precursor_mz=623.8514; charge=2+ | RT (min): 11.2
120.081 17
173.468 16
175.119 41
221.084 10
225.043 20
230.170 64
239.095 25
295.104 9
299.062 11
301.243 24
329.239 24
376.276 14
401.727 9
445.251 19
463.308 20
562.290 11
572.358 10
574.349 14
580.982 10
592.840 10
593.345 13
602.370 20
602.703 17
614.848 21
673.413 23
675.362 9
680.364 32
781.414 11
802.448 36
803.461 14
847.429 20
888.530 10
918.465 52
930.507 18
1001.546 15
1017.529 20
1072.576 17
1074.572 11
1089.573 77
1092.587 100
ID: [TMT6plex]-VASSVEQAAR (0.99)
Monoisotopic mass: 1245.6880 Da
Explained intensity: 42%
Backbone bonds with an ion: 8 of 9
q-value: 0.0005
Protein match: Uncharacterized protein (CHLRE_09g386550v5, A8J1B8)
Location: 329-338
Protein's organism: Chlamydomonas reinhardtii
Order taken from the database: none
Interpreted peaks: y1 (175.119), y4 (445.251), y8 (847.429), y9 (918.465), b1 (329.239), b4 (574.349), b5 (673.413), b6 (802.448), b7 (930.507), b8 (1001.546), b9 (1072.576), a1 (301.243), p-H2O++ (614.848), intact tag (230.170)

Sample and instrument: The sample is from Chlamydomonas reinhardtii. Proteolysis: trypsin. Spectra from Orbitrap Fusion, fragmentation method HCD.